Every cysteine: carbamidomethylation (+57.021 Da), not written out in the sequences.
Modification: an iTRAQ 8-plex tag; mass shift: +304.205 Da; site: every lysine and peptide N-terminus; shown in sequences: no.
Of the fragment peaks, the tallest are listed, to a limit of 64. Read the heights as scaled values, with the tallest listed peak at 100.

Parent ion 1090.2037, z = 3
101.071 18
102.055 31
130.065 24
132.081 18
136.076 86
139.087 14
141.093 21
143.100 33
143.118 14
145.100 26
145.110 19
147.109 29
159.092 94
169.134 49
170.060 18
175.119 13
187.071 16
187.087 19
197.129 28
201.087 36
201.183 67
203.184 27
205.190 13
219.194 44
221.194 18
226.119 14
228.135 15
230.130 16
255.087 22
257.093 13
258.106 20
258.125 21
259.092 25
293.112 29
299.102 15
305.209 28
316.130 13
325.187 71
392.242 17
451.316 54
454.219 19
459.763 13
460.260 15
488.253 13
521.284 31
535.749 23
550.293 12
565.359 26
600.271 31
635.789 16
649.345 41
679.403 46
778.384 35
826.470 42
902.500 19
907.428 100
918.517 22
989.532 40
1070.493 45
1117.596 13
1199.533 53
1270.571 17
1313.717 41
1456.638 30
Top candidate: SEQEEYEAEGIAWEPVQYFNNK
Estimated confidence: almost certain
Modified residues: only the fixed ones
Formula: C133[13C]14H214N34[15N]2O48
Mass error: +2.2 ppm
Share of listed intensity explained: 65%
Source protein: Unconventional myosin-Ic (MYO1C, O00159)
Neutral mass: 3267.589 Da
Order not shown by the fragments: E9-G10, I11-E14, P15-V16
Peak labels: imm(Q) 101.071; imm(E) 102.055; imm(Y) 136.076; imm(W) 159.092; internal PV-CO 169.134; internal EG 187.071; internal PV 197.129; internal EA 201.087; internal VQ 228.135; internal AW-CO 230.130; internal EQ 258.106; internal AW 258.125; internal EE 259.092; internal EY 293.112; tag ion 305.209; internal WE 316.130; internal PVQ 325.187; b1 392.242; y1 451.316; b2 521.284; y2 565.359; b3 649.345; y3 679.403; b4 778.384; y4 826.470; b5 907.428; y5 989.532; b6 1070.493; y6 1117.596; b7 1199.533; b8 1270.571; y8 1313.717; b10 1456.638

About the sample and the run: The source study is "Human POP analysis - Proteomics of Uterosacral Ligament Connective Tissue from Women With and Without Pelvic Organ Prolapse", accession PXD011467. The sample under study is from Homo sapiens. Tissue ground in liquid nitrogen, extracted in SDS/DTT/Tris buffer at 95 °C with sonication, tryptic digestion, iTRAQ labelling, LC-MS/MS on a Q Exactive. The proteins underwent trypsin digestion. Data were collected on Q Exactive.